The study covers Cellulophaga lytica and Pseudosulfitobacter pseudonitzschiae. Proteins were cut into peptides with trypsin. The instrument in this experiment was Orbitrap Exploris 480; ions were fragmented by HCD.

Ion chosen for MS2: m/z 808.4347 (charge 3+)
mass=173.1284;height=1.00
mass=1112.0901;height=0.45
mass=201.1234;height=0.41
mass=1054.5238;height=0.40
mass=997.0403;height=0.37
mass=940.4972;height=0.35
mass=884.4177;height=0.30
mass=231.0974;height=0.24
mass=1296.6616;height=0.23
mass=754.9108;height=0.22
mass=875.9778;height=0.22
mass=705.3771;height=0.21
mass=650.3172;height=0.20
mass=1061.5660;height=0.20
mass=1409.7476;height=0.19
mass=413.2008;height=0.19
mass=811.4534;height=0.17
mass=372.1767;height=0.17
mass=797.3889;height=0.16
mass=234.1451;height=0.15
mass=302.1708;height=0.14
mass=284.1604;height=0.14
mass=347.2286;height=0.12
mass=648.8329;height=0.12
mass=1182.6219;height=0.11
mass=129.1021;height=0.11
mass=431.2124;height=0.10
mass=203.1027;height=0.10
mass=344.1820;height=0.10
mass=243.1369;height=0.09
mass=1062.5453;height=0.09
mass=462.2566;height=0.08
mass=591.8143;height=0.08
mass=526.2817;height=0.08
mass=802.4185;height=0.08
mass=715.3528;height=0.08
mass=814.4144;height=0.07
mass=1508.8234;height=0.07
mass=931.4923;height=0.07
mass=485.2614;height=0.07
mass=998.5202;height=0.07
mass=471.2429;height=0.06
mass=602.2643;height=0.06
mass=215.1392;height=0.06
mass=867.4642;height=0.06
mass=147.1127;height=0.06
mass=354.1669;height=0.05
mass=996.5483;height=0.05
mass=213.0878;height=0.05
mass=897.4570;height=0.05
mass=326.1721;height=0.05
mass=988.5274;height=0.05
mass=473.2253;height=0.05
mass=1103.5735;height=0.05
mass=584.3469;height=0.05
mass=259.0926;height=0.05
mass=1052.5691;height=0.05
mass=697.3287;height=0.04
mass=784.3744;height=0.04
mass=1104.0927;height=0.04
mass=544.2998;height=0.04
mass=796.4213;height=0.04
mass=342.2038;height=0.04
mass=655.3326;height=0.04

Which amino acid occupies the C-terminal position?
Lysine, symbol K.

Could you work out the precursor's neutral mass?
2422.282 Da, i.e. (m/z − 1.00728) × 3.

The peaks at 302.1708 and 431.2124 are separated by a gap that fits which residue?
A difference of 129.0416 is observed; it matches glutamate (E), residue mass 129.0426.

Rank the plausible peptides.
SLTELEELVINKGLSFGMDLSK, 99%

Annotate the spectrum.
173.1284 is a2, 1112.0901 is y20(2+), 201.1234 is b2, 1054.5238 is y10, 997.0403 is y18(2+), 940.4972 is y17(2+), 884.4177 is y8, 231.0974 is int TE, 1296.6616 is y12, 754.9108 is y14(2+), 875.9778 is y16(2+), 705.3771 is y13(2+), 650.3172 is y6, 1061.5660 is y19(2+), 1409.7476 is y13, 413.2008 is b4-H2O, 811.4534 is y15(2+), 372.1767 is int ELE, 797.3889 is y7, 234.1451 is y2, 302.1708 is b3, 284.1604 is b3-H2O, 347.2286 is y3, 648.8329 is y12(2+), 1182.6219 is y11, 129.1021 is y1-H2O, 431.2124 is b4, 203.1027 is int TE-CO, 344.1820 is int LTE, 462.2566 is y4, 591.8143 is y11(2+), 526.2817 is b5-H2O, 802.4185 is precursor-H2O(3+), 1508.8234 is y14, 931.4923 is y17-H2O(2+), 485.2614 is int LEEL, 471.2429 is int EELV, 215.1392 is int LT, 867.4642 is y16-NH3(2+), 147.1127 is y1, 354.1669 is int ELE-H2O, 213.0878 is int TE-H2O, 897.4570 is b8-H2O, 326.1721 is int LTE-H2O, 988.5274 is y18-NH3(2+), 473.2253 is int TELE, 1103.5735 is y20-NH3(2+), 259.0926 is int EE, 784.3744 is b7-H2O, 544.2998 is b5, 342.2038 is int ELV, 655.3326 is b6-H2O

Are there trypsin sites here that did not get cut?
1: after K12.

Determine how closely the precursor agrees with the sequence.
Against the calculated m/z of 808.4295, the error is +6.5 ppm.

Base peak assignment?
What appears at m/z 173.1284 is a2, namely the first 2 residues (SL), charge 1+, minus CO.

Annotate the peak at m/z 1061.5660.
m/z 1061.5660 is y19(2+): the last 19 residues (ELEELVINKGLSFGMDLSK), charge 2+.